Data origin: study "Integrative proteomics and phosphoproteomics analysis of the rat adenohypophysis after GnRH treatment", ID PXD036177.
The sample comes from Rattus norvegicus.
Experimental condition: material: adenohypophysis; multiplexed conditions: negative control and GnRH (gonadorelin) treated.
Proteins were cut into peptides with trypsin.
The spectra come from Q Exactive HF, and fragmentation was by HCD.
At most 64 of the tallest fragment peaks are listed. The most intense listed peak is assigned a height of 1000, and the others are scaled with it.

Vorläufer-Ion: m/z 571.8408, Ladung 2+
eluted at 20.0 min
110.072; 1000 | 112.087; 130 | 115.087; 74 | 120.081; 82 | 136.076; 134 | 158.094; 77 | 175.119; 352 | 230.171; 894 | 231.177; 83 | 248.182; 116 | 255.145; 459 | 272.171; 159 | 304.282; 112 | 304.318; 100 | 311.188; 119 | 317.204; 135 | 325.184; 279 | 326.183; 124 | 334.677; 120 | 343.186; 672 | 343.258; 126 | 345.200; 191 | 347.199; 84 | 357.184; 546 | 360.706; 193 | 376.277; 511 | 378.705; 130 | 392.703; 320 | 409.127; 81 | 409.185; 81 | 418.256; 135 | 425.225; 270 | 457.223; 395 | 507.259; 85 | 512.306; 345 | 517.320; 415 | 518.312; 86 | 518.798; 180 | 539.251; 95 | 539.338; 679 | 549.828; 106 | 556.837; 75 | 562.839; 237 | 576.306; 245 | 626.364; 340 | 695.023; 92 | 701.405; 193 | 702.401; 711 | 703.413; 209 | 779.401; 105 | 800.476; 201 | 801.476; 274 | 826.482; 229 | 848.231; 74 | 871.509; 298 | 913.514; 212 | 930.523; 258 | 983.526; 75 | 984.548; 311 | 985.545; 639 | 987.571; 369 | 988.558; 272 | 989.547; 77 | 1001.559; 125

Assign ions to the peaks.
y1 = 175.119, y2 = 272.171, y6 = 626.364, y8 = 826.482, b1 = 317.204, b2 = 418.256, b3 = 517.320, b5 = 701.405, b6 = 800.476, b7 = 871.509, y1-17 = 158.094, y2-17 = 255.145, y3-17 = 326.183, parent-18(2+) = 562.839, imm R-17 = 112.087, whole tag = 230.171, whole tag iso1 = 231.177

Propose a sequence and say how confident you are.
[TMT6plex]-STVPSVAPR - confident, 99%
Probable co-eluting peptide: [TMT6plex]-AM[Oxidation]QHAEVYYK[TMT6plex] (3+, m/z 571.97): y1 = 376.277, y2 = 539.338, b3 = 576.306, y3 = 702.401, y4 = 801.476, y6 = 1001.559